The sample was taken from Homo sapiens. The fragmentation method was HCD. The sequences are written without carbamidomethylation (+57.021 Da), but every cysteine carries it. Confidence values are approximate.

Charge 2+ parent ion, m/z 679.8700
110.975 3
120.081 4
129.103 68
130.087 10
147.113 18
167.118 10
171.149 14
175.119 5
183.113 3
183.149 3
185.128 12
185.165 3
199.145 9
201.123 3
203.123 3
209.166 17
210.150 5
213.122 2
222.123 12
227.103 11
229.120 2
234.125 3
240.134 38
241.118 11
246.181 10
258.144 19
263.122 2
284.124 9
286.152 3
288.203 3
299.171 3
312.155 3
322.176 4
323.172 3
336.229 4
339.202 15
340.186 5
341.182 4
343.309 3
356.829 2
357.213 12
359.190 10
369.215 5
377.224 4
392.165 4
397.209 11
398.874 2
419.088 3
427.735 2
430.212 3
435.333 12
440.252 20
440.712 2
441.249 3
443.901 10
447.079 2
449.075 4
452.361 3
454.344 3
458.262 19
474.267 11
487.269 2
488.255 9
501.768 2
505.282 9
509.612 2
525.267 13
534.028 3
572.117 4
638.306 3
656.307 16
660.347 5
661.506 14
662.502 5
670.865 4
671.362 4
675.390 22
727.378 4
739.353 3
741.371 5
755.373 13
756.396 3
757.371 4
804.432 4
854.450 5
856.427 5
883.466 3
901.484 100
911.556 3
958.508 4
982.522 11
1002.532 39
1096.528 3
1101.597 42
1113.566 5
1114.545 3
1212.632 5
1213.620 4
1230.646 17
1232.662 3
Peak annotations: {"y1": 147.113, "y2": 246.181, "y3": 377.224, "y4": 505.282, "y6": 675.390, "y7": 804.432, "y8": 901.484, "y9": 1002.532, "y9²⁺": 501.768, "y10": 1101.597, "y11": 1230.646, "b2": 258.144, "b3": 357.213, "b4": 458.262, "b7": 741.371, "b8²⁺": 427.735, "b9": 982.522, "b10": 1113.566, "b11": 1212.632, "y1-H2O": 129.103, "y1-NH3": 130.087, "y4-H2O": 487.269, "y4-NH3": 488.255, "y8-H2O": 883.466, "y11-NH3": 1213.620, "b2-H2O": 240.134, "b2-NH3": 241.118, "b3-H2O": 339.202, "b3-NH3": 340.186, "b4-H2O": 440.252, "b10-NH3": 1096.528, "precursor-H2O²⁺": 670.865, "precursor-NH3²⁺": 671.362, "int. VT-H2O": 183.113, "int. VT": 201.123, "int. PE": 227.103, "int. EV": 229.120, "int. PEG": 284.124, "int. GLQ": 299.171, "int. PEGL": 397.209, "int. GLQM": 430.212, "int. PEGLQ": 525.267, "int. PEGLQM": 656.307}
Best hit: KEVTPEGLQMVK
Chance of being right: 0.99
Theoretical neutral mass: 1357.7275 Da; Error: -1.5 ppm; Share of listed intensity explained: 68%; Backbone bonds with an ion: 11 of 11; Protein match: Bifunctional phosphoribosylaminoimidazole carboxylase/phosphoribosylaminoimidazole succinocarboxamide synthetase (PAICS, P22234)